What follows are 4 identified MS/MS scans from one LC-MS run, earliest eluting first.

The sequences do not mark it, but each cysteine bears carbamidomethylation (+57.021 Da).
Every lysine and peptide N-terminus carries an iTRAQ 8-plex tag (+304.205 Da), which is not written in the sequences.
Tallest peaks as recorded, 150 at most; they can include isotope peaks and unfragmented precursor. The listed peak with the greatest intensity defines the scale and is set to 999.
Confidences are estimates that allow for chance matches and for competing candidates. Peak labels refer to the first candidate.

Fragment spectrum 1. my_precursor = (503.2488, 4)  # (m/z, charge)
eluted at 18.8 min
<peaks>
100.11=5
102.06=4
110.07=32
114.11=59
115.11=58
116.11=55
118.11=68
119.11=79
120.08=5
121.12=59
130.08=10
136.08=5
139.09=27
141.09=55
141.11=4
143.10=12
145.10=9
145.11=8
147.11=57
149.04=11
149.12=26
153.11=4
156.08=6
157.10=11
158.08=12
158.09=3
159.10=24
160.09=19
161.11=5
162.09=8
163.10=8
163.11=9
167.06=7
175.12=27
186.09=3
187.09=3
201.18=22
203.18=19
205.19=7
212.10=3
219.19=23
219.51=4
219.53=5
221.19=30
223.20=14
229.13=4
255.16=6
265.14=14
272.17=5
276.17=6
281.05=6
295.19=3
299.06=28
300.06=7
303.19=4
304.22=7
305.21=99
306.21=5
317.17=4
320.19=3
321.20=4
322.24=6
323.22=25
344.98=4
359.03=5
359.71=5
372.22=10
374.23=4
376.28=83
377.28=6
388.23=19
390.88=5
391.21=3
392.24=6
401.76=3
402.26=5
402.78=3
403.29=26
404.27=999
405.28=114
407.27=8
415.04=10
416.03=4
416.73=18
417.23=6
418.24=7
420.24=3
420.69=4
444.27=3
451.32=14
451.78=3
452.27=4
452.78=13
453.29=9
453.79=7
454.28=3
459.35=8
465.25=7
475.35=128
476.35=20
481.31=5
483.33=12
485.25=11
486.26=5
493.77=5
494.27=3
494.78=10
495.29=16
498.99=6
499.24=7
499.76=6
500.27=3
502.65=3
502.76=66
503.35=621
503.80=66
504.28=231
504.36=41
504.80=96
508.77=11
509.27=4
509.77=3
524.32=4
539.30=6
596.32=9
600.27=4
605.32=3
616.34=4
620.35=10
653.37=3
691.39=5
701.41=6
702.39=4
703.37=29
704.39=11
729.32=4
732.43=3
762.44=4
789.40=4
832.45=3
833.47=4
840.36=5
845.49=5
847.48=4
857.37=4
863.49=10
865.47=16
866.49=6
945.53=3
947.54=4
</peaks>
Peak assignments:
175.12  y1 +R
485.25  y3 +FY
600.27  y4 +D
729.32  y5 +E
857.37  y6 +Q
295.19  b2(2+) +RQ
359.71  b3(2+) +E
832.45  b4 +N
416.73  b4(2+)
465.25  b5(2+) +P
508.77  b6(2+) +S
158.09  y1-17
840.36  y6-17
499.76  b6-18(2+)
498.99  parent-17(4+)
102.06  immonium E
110.07  immonium H
136.08  immonium Y
114.11  tag reporter
115.11  tag reporter
116.11  tag reporter
118.11  tag reporter
119.11  tag reporter
121.12  tag reporter
417.23  b4(2+) 13C
499.24  parent-17(4+) 13C
500.27  b6-18(2+) 13C
Putative peptide: RQENPSHQEDFYR
Confidence: fairly high
Close rivals: n/a

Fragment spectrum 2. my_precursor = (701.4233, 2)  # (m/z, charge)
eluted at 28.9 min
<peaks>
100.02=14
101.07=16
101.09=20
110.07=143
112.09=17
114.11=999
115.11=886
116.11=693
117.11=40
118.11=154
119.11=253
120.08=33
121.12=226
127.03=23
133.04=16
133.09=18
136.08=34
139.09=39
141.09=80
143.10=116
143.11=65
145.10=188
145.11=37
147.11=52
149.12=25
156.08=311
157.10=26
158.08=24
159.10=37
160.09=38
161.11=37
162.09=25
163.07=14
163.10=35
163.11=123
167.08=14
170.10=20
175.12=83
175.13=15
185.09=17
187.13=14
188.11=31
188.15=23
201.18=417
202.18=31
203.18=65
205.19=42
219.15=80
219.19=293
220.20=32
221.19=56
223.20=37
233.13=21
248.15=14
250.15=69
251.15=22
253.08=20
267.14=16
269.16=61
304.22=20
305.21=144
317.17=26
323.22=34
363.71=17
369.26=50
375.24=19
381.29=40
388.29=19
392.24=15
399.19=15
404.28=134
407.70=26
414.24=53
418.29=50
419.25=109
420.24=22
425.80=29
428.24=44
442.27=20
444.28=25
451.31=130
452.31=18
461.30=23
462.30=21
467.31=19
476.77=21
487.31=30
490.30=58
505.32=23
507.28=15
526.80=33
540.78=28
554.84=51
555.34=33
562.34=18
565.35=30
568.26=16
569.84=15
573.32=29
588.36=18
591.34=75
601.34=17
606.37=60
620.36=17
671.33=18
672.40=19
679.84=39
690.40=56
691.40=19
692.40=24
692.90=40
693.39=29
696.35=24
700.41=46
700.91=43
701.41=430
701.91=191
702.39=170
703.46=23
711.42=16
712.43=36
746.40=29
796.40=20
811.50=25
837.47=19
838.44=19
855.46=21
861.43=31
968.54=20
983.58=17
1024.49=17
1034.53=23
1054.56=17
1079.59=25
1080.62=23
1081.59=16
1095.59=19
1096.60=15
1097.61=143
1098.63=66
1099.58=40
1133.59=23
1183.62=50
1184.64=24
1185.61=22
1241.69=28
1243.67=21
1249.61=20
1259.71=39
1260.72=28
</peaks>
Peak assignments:
451.31  y1 +K
565.35  y2 +N
712.43  y3 +F
811.50  y4 +V
983.58  y6 +AT
419.25  b1 +N
591.34  b3 +AT
690.40  b4 +V
837.47  b5 +F
573.32  b3-18
672.40  b4-18
462.30  a2
692.40  parent-18(2+)
692.90  parent-17(2+)
305.21  cleaved tag
114.11  tag reporter
115.11  tag reporter
116.11  tag reporter
117.11  tag reporter
118.11  tag reporter
119.11  tag reporter
121.12  tag reporter
452.31  y1 13C
691.40  b4 13C
Putative peptide: NATVFNK
Confidence: fairly high
Close rivals: n/a

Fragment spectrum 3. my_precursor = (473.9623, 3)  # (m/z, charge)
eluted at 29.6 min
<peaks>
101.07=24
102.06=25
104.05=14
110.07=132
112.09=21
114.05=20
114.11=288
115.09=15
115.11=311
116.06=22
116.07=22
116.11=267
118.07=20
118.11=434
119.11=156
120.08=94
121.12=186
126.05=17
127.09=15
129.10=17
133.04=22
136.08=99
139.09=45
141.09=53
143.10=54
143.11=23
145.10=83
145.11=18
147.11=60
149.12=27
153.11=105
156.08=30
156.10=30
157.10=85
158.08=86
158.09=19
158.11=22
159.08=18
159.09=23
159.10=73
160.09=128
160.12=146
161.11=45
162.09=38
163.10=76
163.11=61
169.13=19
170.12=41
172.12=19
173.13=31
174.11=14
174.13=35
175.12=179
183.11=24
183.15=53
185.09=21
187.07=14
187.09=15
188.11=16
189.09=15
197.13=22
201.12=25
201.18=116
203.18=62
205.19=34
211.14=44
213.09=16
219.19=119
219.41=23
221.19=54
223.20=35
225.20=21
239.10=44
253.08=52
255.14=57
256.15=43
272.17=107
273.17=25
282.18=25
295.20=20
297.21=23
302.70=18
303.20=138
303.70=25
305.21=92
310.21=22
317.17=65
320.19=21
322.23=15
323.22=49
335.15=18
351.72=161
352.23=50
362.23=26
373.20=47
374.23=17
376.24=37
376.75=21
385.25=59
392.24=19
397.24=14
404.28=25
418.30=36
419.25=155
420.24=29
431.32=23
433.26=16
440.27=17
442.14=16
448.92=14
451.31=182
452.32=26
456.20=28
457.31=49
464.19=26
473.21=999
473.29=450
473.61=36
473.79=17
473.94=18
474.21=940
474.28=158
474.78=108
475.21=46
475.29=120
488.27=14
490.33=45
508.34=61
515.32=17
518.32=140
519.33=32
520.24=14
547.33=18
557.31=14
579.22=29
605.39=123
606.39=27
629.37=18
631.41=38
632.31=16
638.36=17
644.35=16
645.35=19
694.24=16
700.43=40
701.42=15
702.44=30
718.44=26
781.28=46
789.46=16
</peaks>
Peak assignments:
451.31  y1 +K
508.34  y2 +G
605.39  y3 +P
303.20  y3(2+)
702.44  y4 +P
351.72  y4(2+)
789.46  y5 +S
419.25  b1 +N
518.32  b2 +V
631.41  b3 +L
718.44  b4 +S
700.43  b4-18
490.33  a2
397.24  internal VLSP
305.21  cleaved tag
114.11  tag reporter
115.11  tag reporter
116.11  tag reporter
118.11  tag reporter
119.11  tag reporter
121.12  tag reporter
303.70  y3(2+) 13C
352.23  y4(2+) 13C
519.33  b2 13C
606.39  y3 13C
Putative peptide: NVLSPPGK
Confidence: high
Close rivals: n/a

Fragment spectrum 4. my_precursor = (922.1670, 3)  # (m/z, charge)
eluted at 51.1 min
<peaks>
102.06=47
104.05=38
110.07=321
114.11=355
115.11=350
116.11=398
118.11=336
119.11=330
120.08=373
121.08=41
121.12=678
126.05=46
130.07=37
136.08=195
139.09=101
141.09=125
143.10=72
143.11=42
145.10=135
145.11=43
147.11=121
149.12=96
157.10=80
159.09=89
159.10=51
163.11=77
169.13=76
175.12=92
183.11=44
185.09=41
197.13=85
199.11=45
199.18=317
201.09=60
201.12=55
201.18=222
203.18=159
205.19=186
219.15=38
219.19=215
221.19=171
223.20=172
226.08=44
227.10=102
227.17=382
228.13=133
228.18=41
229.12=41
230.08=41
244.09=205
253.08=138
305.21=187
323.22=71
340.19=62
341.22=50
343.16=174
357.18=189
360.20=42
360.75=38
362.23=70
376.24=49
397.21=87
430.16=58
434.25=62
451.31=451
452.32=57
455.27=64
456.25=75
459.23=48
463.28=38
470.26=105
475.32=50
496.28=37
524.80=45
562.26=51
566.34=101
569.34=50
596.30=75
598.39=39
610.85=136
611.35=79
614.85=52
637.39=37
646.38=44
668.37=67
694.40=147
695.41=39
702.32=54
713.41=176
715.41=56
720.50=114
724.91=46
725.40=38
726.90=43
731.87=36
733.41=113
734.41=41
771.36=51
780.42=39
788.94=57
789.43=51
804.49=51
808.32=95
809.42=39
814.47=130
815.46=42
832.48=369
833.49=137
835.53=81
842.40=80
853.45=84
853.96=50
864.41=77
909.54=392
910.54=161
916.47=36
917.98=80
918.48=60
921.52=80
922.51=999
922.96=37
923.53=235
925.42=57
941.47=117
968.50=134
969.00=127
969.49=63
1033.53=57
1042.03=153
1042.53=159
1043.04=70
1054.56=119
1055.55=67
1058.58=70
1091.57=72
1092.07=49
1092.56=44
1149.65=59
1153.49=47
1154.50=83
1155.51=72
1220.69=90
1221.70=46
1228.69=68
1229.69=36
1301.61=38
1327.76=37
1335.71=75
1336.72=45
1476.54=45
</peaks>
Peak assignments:
451.31  y1 +K
566.34  y2 +D
713.41  y3 +F
909.54  y5 +PV
455.27  y5(2+)
362.23  b1 +G
475.32  b2 +L
646.38  b4 +GN
733.41  b5 +S
832.48  b6 +V
1058.58  b8 +PE
1228.69  b10 +LG
1327.76  b11 +V
695.41  y3-18
715.41  b5-18
814.47  b6-18
815.46  b6-17
804.49  a6
228.13  internal GVA
340.19  internal PEL
341.22  internal LGVA
357.18  internal GVAE
397.21  internal PELG
430.16  internal AEND
459.23  internal PVFD
496.28  internal PELGV
102.06  immonium E
114.11  tag reporter
115.11  tag reporter
116.11  tag reporter
118.11  tag reporter
119.11  tag reporter
121.12  tag reporter
452.32  y1 13C
833.49  b6 13C
910.54  y5 13C
1229.69  b10 13C
Putative peptide: GLGNSVPELGVAENDVPVFDK
Confidence: high
Close rivals: n/a

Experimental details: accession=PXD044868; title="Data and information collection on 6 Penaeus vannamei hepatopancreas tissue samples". The material is from Penaeus vannamei. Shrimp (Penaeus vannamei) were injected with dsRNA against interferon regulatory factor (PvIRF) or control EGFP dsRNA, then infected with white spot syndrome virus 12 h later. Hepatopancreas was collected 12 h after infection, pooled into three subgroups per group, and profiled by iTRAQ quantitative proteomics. Experimental condition: material: hepatopancreas; treatment: white spot syndrome virus infection; time: 12 h post infection. Cleaved with trypsin. Data acquired on Q Exactive HF.